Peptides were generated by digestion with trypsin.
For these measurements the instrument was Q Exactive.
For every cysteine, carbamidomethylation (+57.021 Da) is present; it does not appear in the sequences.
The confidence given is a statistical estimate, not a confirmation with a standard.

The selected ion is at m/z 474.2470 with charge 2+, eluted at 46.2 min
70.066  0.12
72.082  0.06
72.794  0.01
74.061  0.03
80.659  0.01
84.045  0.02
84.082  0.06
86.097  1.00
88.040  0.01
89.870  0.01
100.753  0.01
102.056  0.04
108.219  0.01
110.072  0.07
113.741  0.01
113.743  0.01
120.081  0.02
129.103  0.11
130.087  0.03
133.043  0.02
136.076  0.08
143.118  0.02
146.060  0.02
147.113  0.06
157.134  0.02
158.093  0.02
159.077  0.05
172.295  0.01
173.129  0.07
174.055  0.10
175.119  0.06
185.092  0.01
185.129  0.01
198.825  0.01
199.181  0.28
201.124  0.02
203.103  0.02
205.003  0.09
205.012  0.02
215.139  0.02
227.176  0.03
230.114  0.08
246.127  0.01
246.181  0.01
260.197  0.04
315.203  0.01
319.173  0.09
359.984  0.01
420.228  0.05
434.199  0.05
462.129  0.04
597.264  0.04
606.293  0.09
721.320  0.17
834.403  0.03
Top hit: LLDGECLK, near certain
Elemental formula: C40H70N10O14S; Precursor mass error: +0.1 ppm; Cleavages seen: 6 of 7; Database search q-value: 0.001
Assigned peaks:
y1	147.113
y2	260.197
y3	420.228
y5	606.293
y6	721.320
y7	834.403
b2	227.176
y1-H2O	129.103
y1-NH3	130.087
a2	199.181
int DGEC	462.129
Imm-E-H2O	84.045
Imm-K-NH3	84.082
Imm-L/I	86.097
Imm-D	88.040
Imm-E	102.056
Imm-C(cam)	133.043